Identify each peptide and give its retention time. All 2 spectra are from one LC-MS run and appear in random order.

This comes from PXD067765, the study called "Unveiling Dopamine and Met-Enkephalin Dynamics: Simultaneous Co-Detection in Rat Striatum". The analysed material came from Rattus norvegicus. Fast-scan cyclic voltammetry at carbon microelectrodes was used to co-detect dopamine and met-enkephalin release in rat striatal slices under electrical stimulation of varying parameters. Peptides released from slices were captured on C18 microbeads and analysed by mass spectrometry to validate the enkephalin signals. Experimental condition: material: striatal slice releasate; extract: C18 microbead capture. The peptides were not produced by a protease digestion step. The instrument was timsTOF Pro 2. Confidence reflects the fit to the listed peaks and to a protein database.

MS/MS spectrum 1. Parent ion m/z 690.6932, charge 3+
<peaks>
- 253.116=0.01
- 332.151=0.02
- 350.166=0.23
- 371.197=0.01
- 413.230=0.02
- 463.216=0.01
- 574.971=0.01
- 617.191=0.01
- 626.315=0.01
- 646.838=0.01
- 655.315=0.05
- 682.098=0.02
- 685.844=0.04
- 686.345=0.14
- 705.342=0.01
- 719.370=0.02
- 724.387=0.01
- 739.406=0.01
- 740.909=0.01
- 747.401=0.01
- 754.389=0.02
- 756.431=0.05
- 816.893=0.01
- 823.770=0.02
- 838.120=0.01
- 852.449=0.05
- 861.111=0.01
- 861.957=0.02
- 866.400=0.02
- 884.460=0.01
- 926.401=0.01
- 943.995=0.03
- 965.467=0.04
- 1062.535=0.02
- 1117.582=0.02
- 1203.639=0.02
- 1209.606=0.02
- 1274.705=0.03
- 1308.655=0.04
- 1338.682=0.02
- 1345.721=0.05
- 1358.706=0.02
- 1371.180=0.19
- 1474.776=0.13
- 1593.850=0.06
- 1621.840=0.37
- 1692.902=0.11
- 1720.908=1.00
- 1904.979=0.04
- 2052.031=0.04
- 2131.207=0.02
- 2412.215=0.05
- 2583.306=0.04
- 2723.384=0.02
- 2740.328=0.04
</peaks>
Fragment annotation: 253.12 [y2], 350.17 [y3], 756.43 [b7], 1203.64 [b11], 1274.71 [b12], 1345.72 [b13], 1474.78 [b14], 1621.84 [b15], 1720.91 [b16], 1904.98 [b18], 332.15 [y3-H2O], 884.46 [y16-H2O++], 739.41 [b7-NH3], 852.45 [b16-NH3++], 944.00 [b18-H2O++], 1593.85 [a15], 1692.90 [a16]
Peptide: VNAKPFVPNVHAAEFVPSF
Estimated confidence: very high, 99%
Recorded at 19.6 min

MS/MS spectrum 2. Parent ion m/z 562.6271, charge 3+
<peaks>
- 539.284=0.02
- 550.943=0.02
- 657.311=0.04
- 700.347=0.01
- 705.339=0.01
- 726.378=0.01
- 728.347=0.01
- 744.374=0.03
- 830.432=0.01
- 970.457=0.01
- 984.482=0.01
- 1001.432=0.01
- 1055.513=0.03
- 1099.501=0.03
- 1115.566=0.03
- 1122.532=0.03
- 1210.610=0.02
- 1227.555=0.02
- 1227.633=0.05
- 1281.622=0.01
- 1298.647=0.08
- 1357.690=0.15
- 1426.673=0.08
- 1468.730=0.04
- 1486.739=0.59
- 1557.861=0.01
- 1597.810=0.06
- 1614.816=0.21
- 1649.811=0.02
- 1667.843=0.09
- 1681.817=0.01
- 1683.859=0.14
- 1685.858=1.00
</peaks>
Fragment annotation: 830.43 [y7], 1115.57 [y9], 1357.69 [y11], 1486.74 [y12], 1614.82 [y13], 700.35 [b6], 984.48 [b8], 1055.51 [b9], 1298.65 [b11], 1426.67 [b12], 1210.61 [y10-H2O], 1468.73 [y12-H2O], 1597.81 [y13-NH3], 1281.62 [b11-NH3], 705.34 [b12-NH3++], 1685.86 [precursor]
Peptide: AKEELERQAQDQIK
Estimated confidence: very high, 99%
Recorded at 11.5 min